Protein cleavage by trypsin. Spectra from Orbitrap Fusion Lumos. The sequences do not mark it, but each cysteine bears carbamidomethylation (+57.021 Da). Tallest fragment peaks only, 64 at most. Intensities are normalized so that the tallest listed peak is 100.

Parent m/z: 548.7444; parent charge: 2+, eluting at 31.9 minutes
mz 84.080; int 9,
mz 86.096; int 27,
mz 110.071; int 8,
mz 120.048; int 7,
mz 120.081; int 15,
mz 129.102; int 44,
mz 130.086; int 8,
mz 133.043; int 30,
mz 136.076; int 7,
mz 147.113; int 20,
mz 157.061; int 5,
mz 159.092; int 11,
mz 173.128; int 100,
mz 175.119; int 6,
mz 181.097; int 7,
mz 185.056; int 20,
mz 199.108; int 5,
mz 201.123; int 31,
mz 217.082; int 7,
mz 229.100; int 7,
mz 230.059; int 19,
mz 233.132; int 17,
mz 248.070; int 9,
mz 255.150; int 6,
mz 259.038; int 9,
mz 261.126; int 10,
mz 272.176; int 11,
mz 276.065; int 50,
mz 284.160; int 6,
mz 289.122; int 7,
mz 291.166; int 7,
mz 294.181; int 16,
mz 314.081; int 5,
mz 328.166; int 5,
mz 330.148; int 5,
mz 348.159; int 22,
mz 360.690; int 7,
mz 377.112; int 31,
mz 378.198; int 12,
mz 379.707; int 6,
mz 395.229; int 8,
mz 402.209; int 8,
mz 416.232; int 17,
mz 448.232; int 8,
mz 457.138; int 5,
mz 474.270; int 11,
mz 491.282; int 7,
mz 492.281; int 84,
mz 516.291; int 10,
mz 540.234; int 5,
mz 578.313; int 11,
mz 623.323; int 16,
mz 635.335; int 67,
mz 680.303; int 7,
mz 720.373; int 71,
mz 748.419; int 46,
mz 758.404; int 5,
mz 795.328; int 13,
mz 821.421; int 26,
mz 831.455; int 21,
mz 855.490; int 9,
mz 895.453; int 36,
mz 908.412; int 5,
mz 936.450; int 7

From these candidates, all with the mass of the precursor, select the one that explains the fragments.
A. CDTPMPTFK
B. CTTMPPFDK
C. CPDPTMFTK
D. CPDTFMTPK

A
Count the b and y ions that match: 11 for A, 2 for B, 3 for C and 3 for D.

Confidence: high
Peak annotations: 84.080 immonium K-NH3, 120.081 immonium F, 129.102 y1-H2O, 130.086 y1-NH3, 133.043 a1, 147.113 y1, 248.070 a2, 276.065 b2, 294.181 y2, 330.148 internal-TPM, 360.690 y6^2+, 377.112 b3, 378.198 y3-NH3, 395.229 y3, 402.209 y7-H2O^2+, 474.270 y4-H2O, 492.281 y4, 540.234 precursor-NH3^2+, 623.323 y5, 720.373 y6, 821.421 y7, 936.450 y8
Further peaks fit a co-eluting peptide: SIM(ox)LGSLSGSK (2+, m/z 548.29): 201.123 b2, 291.166 y3, 348.159 b3, 491.282 y5, 578.313 y6, 635.335 y7, 748.419 y8, 895.453 y9